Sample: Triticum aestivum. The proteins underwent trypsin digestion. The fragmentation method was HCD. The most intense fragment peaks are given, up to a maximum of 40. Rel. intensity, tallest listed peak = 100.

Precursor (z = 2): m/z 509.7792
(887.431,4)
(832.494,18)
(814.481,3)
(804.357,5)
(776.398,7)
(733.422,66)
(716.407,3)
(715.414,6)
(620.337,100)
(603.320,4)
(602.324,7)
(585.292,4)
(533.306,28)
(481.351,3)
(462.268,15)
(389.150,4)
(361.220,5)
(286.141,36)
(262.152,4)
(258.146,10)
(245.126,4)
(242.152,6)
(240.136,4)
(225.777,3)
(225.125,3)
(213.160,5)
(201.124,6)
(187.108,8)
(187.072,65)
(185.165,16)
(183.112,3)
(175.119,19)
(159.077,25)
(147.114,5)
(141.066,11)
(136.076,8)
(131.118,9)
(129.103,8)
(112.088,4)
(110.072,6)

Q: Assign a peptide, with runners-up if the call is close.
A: GEVLSATVSR
Match confidence: 99%
Other candidates: none

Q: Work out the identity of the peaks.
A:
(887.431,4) n/a
(832.494,18) y8
(814.481,3) y8-H2O
(804.357,5) n/a
(776.398,7) n/a
(733.422,66) y7
(716.407,3) n/a
(715.414,6) y7-H2O
(620.337,100) y6
(603.320,4) n/a
(602.324,7) y6-H2O
(585.292,4) n/a
(533.306,28) y5
(481.351,3) n/a
(462.268,15) y4
(389.150,4) n/a
(361.220,5) y3
(286.141,36) b3
(262.152,4) y2
(258.146,10) a3
(245.126,4) y2-NH3
(242.152,6) n/a
(240.136,4) n/a
(225.777,3) n/a
(225.125,3) n/a
(213.160,5) internal VL
(201.124,6) internal LS
(187.108,8) internal VS
(187.072,65) b2
(185.165,16) internal VL-CO
(183.112,3) internal LS-H2O
(175.119,19) y1
(159.077,25) a2
(147.114,5) n/a
(141.066,11) n/a
(136.076,8) n/a
(131.118,9) n/a
(129.103,8) n/a
(112.088,4) Imm-R-NH3
(110.072,6) n/a

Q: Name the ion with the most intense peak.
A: Peak at m/z 620.337, assigned y6: the last 6 residues (SATVSR), charge 1+.

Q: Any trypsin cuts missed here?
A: None.

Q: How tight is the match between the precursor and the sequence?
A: Calculated m/z 509.7800 implies an error of -1.6 ppm.

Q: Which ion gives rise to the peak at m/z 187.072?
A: The m/z 187.072 peak is b2, meaning the first 2 residues (GE), charge 1+.